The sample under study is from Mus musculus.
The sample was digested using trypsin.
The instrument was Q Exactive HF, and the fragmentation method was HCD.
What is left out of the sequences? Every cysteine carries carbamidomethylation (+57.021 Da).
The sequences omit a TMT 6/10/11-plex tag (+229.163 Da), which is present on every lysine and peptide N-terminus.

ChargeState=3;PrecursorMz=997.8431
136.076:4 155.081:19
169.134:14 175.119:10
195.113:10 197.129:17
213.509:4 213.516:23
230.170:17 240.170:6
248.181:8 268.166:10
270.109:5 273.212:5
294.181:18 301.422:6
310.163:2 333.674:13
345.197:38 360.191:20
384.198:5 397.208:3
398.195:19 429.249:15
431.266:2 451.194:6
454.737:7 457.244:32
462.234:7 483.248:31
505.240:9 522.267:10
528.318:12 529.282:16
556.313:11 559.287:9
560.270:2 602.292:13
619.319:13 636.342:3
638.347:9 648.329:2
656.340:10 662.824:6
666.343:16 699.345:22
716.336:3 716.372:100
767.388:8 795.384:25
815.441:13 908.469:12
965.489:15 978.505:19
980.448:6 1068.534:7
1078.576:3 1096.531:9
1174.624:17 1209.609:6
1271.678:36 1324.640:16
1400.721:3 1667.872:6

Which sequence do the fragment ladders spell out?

Precursor neutral mass is 2990.507 Da (m/z 997.8431, charge state 3+).

y ladder from the C-terminus, baseline water + proton = 19.018:
y1 175.119: +156.101 = R
y(n) 522.267: +347.148 = an open gap
y(n) 619.319: +97.052 = P
y(n) 716.372: +97.053 = P
y(n) 815.441: +99.069 = V
y(n) 978.505: +163.064 = Y
y(n) 1174.624: +196.119 = possibly P + V
y(n) 1271.678: +97.054 = P
y(n) 1400.721: +129.043 = E
y(n) 1667.872: +267.151 = an open gap
Last y ion to MH+: 1323.64 = an open gap

b ions, from the N-terminus, starting at a proton (1.007):
b1 345.197: +344.190 = D with the terminal +229.16
b3 529.282: +184.085 = possibly P + S
b4 666.343: +137.061 = H
b5 795.384: +129.041 = E
b6 908.469: +113.085 = L/I
b7 965.489: +57.020 = G
b8 1096.531: +131.042 = M
b9 1209.609: +113.078 = L/I
b10 1324.640: +115.031 = D

Combined: D<184.085>HELGMLD<267.151>EP<196.119>YVPP<347.148>R. These steps give only the mass of each gap. Mass does not tell L from I, so L stands for either.

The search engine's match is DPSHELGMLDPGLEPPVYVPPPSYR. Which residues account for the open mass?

PS accounts for the 184.085 gap (calc. 184.085).
PGL accounts for the 267.151 gap (calc. 267.158).
PV accounts for the 196.119 gap (calc. 196.121).
PSY accounts for the 347.148 gap (calc. 347.148).
The peptide's calculated mass is 2990.505 Da.

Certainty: very high, 99%
What each peak is: y6 = 716.372; b1 = 345.197; y11 = 1271.678; int PPVY = 457.244; b7 2+ = 483.248; b5 = 795.384; y6-NH3 = 699.345; int PVY = 360.191; b5 2+ = 398.195; int PG = 155.081; y8 = 978.505; int PPV = 294.181; int PV = 197.129; cleaved tag = 230.170; y10 = 1174.624; b3 = 529.282; b10 = 1324.640; b4 = 666.343; b7 = 965.489; int PV-CO = 169.134; y5-NH3 = 602.292; b4 2+ = 333.674; y5 = 619.319; y7 = 815.441; b6 = 908.469; int PPVYV = 556.313; int PGL = 268.166; int PP = 195.113; y1 = 175.119; y4 = 522.267; y4-NH3 = 505.240; b8 = 1096.531; a4 = 638.347; a5 = 767.388; b6 2+ = 454.737; a8 = 1068.534; y15 = 1667.872; b10 2+ = 662.824; int PSHE = 451.194; b9 = 1209.609; int DPG = 270.109; imm(Y) = 136.076; int PGLE = 397.208; y11 2+ = 636.342; y12 = 1400.721; b4-H2O = 648.329; y5 2+ = 310.163